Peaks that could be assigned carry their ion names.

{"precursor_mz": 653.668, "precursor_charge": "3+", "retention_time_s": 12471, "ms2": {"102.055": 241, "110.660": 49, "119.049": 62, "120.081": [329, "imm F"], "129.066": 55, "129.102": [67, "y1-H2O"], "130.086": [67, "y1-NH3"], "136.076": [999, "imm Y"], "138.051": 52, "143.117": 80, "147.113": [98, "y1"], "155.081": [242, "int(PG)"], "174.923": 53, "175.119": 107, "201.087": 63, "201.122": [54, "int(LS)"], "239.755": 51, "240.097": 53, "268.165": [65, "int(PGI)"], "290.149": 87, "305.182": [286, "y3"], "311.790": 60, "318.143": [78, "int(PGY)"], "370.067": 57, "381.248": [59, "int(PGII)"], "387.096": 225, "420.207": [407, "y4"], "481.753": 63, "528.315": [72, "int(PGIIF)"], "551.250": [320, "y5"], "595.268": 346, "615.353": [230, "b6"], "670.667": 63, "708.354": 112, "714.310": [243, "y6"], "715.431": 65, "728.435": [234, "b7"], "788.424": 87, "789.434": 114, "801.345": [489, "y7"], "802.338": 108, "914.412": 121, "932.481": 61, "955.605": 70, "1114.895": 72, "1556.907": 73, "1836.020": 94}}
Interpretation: SPGIIFIPGYLSYMN[+0.9840]GTK
Match probability: 99%
Other contenders: nothing close
Chemical formula: C92H139N19O26S
Calculated mass: 1957.9859 Da
Intensity explained: 61%
Cleavages seen: 8 of 17
Species: Homo sapiens
Stretches of unproven order: S1-F6, P8-L11, G16-T17

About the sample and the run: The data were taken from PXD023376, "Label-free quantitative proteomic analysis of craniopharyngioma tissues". The sample was taken from Homo sapiens. Sample conditions: material: tumor tissue; clinical group: adamantinomatous craniopharyngioma. The proteins underwent trypsin digestion. MS2 spectra: HCD, acquired on Q Exactive Plus.